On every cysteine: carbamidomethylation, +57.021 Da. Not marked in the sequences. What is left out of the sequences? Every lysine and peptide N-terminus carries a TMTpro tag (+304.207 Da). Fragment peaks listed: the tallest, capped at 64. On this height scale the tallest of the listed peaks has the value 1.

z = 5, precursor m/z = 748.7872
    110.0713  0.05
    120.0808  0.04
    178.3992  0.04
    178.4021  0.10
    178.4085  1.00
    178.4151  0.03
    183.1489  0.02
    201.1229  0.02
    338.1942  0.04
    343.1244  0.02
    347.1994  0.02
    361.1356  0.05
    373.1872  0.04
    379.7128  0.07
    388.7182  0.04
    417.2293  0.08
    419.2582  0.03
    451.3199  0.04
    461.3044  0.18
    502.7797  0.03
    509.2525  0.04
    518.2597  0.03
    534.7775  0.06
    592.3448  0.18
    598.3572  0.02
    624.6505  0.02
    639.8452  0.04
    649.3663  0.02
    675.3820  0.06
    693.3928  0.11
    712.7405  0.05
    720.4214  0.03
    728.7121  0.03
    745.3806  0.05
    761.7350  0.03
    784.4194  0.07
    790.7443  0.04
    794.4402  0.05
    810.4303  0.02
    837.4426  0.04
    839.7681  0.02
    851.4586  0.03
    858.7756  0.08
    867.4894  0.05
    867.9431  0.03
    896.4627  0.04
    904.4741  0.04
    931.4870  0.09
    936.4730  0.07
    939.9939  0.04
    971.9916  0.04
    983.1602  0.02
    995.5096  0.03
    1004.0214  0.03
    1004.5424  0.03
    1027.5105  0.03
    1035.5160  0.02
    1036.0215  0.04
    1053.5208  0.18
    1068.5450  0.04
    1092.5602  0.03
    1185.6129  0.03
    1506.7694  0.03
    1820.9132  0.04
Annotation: 110.07 imm H, 120.08 imm F, 361.14 internal-TGSD, 451.32 y1, 461.30 b2, 502.78 y6-CH4SO++, 534.78 y6++, 592.34 b3, 598.36 y2, 624.65 y13+++, 639.85 y8++, 675.38 b4-H2O, 693.39 b4, 720.42 y4-CH4SO, 728.71 y16+++, 745.38 parent-NH3^5, 761.74 y17+++, 784.42 y4, 790.74 y18+++, 794.44 b5, 810.43 y11++, 839.77 y19+++, 851.46 b6, 858.78 y20+++, 867.49 y5-CH4SO, 867.94 y12++, 896.46 y21+++, 904.47 y13-CH4SO++, 931.49 y5, 936.47 y13++, 939.99 y14-CH4SO++, 971.99 y14++, 1004.02 y15-CH4SO++, 1004.54 y6-CH4SO, 1027.51 y15-NH3++, 1035.52 b8-H2O, 1036.02 y15++, 1053.52 b8, 1068.55 y6, 1092.56 y16++, 1185.61 y18++
Top candidate: GVMTTGSDIGFSVIQAHDVQNPLHFGEM(ox)K, secure
Chemical formula: C152[13C]14H261N39[15N]4O50S2
Calculated mass: 3738.8995 Da
Precursor mass error: +0.0 ppm
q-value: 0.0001
Species: Homo sapiens
Neutral mass: 3738.900 Da
Order not shown by the fragments: G1-V2, S7-D8, V19-N21, P22-L23, G26-E27

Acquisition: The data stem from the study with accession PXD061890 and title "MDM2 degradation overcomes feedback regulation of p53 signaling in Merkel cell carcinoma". Taxonomy: Homo sapiens. The study tests whether degrading MDM2 (KTX-049, KT-253) activates p53 more potently than inhibiting it (DS-3032) in Merkel cell carcinoma. In this dataset, virus-positive MCC cell lines MKL-1 and WaGa were treated in triplicate with DMSO, KTX-049 or DS-3032 for 1 or 24 h. Their proteomes were profiled by TMT multiplexing, with each run being one fraction of a cell-line plex. Protease for the digest: trypsin. Fragmentation was carried out by HCD, with Orbitrap Fusion Lumos as the instrument.